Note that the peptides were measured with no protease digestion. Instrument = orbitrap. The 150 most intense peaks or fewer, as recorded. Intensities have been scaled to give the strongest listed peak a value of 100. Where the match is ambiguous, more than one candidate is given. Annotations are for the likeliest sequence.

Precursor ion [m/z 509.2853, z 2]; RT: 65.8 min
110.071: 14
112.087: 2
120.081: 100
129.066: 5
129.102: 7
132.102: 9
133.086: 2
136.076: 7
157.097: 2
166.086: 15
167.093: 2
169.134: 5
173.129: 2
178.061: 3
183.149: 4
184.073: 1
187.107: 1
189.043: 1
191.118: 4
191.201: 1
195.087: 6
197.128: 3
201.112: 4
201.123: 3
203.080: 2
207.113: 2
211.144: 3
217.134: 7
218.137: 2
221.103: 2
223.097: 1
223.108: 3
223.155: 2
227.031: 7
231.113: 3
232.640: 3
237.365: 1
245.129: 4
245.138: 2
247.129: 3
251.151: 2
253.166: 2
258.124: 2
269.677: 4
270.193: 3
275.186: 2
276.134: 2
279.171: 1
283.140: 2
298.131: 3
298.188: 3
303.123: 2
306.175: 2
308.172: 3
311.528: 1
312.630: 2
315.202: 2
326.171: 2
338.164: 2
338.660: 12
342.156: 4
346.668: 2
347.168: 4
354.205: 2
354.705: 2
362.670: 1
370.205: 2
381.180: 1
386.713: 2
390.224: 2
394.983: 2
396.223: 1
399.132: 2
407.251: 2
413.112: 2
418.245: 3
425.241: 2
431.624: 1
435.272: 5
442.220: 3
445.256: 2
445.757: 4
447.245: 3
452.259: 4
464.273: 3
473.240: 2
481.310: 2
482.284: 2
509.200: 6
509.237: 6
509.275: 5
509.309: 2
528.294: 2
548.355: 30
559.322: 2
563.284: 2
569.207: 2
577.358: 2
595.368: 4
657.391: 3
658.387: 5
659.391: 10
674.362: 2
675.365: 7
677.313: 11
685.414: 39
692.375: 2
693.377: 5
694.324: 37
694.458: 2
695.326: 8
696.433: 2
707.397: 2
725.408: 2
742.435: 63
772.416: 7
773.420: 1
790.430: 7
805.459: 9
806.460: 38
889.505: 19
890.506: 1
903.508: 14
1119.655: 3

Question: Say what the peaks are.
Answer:
| m/z | ion |
|---|---|
| 166.09 | y1 |
| 279.17 | y2 |
| 435.27 | y3 |
| 548.36 | y4 |
| 685.41 | y5 |
| 742.44 | y6 |
| 889.51 | y7 |
| 445.26 | y7 2+ |
| 129.07 | b2 |
| 276.13 | b3 |
| 370.21 | b7 2+ |
| 418.25 | y3-NH3 |
| 725.41 | y6-NH3 |
| 258.12 | b3-H2O |
| 167.09 | int(GH-CO) |
| 195.09 | int(GH) |
| 223.16 | int(HL-CO) |
| 251.15 | int(HL) |
| 270.19 | int(LR) |
| 308.17 | int(GHL) |
| 342.16 | int(FGH) |
| 407.25 | int(HLR) |
| 464.27 | int(GHLR) |
| 110.07 | imm(H) |
| 112.09 | imm(R-NH3) |
| 120.08 | imm(F) |
| 890.51 | y7 isotope |

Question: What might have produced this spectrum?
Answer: GAFGHLRLF
Confidence: firm
Competing matches: -

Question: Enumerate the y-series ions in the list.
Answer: y1, y2, y3, y4, y5, y6 and y7.

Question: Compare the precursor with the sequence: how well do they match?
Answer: Since the calculated m/z is 509.2851, the error works out to +0.5 ppm.

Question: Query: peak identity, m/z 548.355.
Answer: At m/z 548.355 the ion is y4, which denotes the last 4 residues (LRLF), charge 1+.